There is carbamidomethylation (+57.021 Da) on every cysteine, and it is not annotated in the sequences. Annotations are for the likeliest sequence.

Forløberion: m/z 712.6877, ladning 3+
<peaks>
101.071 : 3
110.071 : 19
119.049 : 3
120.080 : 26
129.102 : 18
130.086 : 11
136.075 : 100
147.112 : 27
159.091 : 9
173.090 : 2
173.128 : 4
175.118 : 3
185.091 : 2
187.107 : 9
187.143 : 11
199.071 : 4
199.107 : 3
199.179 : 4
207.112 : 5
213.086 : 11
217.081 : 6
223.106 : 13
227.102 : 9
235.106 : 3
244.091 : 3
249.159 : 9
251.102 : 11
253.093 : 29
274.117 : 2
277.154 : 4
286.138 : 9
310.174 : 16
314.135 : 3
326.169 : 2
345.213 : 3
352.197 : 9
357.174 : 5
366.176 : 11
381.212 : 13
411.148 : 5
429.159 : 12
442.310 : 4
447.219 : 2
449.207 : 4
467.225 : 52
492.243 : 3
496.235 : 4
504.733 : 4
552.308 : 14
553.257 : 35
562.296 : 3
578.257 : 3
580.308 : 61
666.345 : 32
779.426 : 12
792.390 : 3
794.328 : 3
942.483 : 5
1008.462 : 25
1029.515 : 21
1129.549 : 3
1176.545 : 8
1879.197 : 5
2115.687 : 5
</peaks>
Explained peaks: 147.112 y1 +K; 310.174 y2 +Y; 381.212 y3 +A; 496.235 y4 +D; 553.257 y5 +G; 666.345 y6 +L; 779.426 y7 +I; 942.483 y8 +Y; 1029.515 y9 +S; 352.197 b3 +TIH; 467.225 b4 +D; 580.308 b5 +I; 792.390 b7 +PD; 447.219 b8++ +T; 1008.462 b9 +D; 504.733 b9++; 129.102 y1-H2O; 130.086 y1-NH3; 449.207 b4-H2O; 562.296 b5-H2O; 1176.545 b11-H2O; 187.143 a2; 552.308 a5; 185.091 int PD-CO; 187.107 int VS; 199.071 int DT-H2O; 207.112 int AY-CO; 213.086 int PD; 217.081 int DT; 223.106 int SY-CO; 235.106 int AY; 244.091 int GDA; 249.159 int YI-CO; 251.102 int SY; 253.093 int HD; 277.154 int YI; 286.138 int LGD; 314.135 int PDT; 326.169 int DIP; 357.174 int LGDA; 366.176 int IHD; 429.159 int PDTD; 110.071 Imm-H; 136.075 Imm-Y
Possible identities:
  TIHDIPDTDVSYILGDAYK (confident)
Modified residues: none | Molecular formula: C96H146N22O33 | Theoretical neutral mass: 2135.0423 Da | Error: -0.5 ppm | Backbone bonds with an ion: 15 of 18 | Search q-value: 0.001 | Source protein: Flavodoxin-like domain-containing protein (HMPREF9195_01454, A0AA87NLP7) | Position in protein: 293-311 | Measured neutral mass: 2135.041 Da | Termini: one end was not made by the enzyme | Stretches of unproven order: T1-H3, P6-D7

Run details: The sample was digested using trypsin. The spectra were recorded on Q Exactive.